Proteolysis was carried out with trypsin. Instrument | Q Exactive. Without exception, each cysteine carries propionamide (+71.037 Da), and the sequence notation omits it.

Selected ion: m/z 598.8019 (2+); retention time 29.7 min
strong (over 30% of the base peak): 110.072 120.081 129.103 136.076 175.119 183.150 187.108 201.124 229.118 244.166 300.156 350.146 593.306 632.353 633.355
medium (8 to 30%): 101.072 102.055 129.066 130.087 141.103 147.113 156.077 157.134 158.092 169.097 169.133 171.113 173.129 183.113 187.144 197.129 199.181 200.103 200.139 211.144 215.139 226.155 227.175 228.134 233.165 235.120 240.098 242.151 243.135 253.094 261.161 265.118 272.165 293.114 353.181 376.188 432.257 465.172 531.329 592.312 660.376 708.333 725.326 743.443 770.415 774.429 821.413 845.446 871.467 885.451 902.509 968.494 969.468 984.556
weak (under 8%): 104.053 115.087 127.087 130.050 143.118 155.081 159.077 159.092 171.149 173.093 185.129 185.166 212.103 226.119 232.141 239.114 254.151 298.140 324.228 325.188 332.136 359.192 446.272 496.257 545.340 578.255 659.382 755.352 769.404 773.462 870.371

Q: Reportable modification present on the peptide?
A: No, none.

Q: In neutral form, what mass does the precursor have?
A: First m/z − 1.00728, then × 2: 1195.589 Da.

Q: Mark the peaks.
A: Imm-H = 110.072, Imm-F = 120.081, y1-H2O = 129.103, y1-NH3 = 130.087, y1 = 147.113, a2 = 201.124, y2-H2O = 226.155, b2 = 229.118, y2 = 244.166, int DPH = 350.146, y3 = 359.192, b3 = 376.188, int DPHD = 465.172, y4 = 496.257, y5 = 593.306, y6 = 708.333, y7 = 821.413, y8 = 968.494

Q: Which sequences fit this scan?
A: {"DIFLDPHDPK": "99%"}

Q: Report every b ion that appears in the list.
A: b2 and b3.